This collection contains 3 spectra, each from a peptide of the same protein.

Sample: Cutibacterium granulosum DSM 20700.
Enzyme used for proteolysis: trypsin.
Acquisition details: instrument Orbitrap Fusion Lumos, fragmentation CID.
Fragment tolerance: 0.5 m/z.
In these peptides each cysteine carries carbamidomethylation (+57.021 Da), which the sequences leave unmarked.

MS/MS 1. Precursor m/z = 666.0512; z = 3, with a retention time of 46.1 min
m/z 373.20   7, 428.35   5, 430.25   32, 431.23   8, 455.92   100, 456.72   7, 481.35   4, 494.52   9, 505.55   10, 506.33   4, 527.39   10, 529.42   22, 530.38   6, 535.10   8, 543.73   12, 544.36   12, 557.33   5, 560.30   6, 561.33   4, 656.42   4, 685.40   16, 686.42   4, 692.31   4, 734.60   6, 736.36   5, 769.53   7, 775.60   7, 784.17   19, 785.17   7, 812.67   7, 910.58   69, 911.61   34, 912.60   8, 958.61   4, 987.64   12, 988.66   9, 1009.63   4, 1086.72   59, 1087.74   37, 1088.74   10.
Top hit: KVTVVNQFAVPQGVVGPTR (99%)
Identified fragments:
373.20,y_3
428.35,b_4
430.25,y_4
431.23,y_4 13C
455.92,y_9 2+
494.52,b_9 2+
505.55,y_10 2+
527.39,b_5
529.42,y_5
530.38,y_5 13C
543.73,b_10 2+
656.42,b_12 2+
685.40,y_7
686.42,y_7 13C
734.60,b_14 2+
769.53,b_7
784.17,b_15 2+
812.67,b_16 2+
910.58,y_9
987.64,b_9
988.66,b_9 13C
1009.63,y_10
1086.72,b_10
1087.74,b_10 13C

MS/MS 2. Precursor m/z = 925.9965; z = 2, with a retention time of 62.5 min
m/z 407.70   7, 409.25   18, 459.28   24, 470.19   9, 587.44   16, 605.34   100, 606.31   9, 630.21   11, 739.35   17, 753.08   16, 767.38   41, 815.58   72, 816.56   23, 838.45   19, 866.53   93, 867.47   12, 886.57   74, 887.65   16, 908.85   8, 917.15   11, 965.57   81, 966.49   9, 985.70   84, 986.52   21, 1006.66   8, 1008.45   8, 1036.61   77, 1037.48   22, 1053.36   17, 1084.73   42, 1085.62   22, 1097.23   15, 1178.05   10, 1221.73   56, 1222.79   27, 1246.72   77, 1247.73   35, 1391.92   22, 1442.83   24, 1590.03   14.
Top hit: ACDIGLHVVAPIPVFDK (99%)
Identified fragments:
409.25,y_3
587.44,y_5-H2O
605.34,y_5
606.31,y_5 13C
630.21,b_6
739.35,a_7
753.08,y_14 2+
767.38,b_7
815.58,y_7
816.56,y_7 13C
838.45,a_8
866.53,b_8
867.47,b_8 13C
886.57,y_8
887.65,y_8 13C
917.15,parent-H2O 2+
965.57,b_9
966.49,b_9 13C
985.70,y_9
986.52,y_9 13C
1008.45,a_10
1036.61,b_10
1037.48,b_10 13C
1084.73,y_10
1085.62,y_10 13C
1221.73,y_11
1222.79,y_11 13C
1246.72,b_12
1247.73,b_12 13C
1391.92,y_13
1442.83,b_14
1590.03,b_15

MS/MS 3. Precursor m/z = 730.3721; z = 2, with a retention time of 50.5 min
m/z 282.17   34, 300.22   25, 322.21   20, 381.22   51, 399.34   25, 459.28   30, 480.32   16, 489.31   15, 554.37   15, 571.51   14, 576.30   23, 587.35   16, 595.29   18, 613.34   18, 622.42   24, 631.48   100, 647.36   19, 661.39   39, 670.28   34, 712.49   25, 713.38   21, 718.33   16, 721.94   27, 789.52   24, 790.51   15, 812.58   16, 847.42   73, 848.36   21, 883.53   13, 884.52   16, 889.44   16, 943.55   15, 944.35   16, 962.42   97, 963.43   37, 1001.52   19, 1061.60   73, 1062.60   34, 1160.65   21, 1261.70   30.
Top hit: VVTVVDWSDHFR (99%)
Identified fragments:
282.17,b_3-H2O
300.22,b_3
322.21,y_2
381.22,b_4-H2O
399.34,b_4
459.28,y_3
480.32,b_5-H2O
595.29,b_6-H2O
613.34,b_6
622.42,y_10-H2O 2+
631.48,y_10 2+
661.39,y_5
847.42,y_6
848.36,y_6 13C
944.35,y_7-H2O
962.42,y_7
963.43,y_7 13C
1001.52,b_9
1061.60,y_8
1062.60,y_8 13C
1160.65,y_9
1261.70,y_10

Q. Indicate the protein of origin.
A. Glycosyltransferase, group 1 family protein (H641_03727, U1GGB8).

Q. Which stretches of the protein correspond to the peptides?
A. KVTVVNQFAVPQGVVGPTR (415-433), VVTVVDWSDHFR (572-583), ACDIGLHVVAPIPVFDK (693-709).

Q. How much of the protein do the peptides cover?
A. A total of 48 of 854 residues (6%).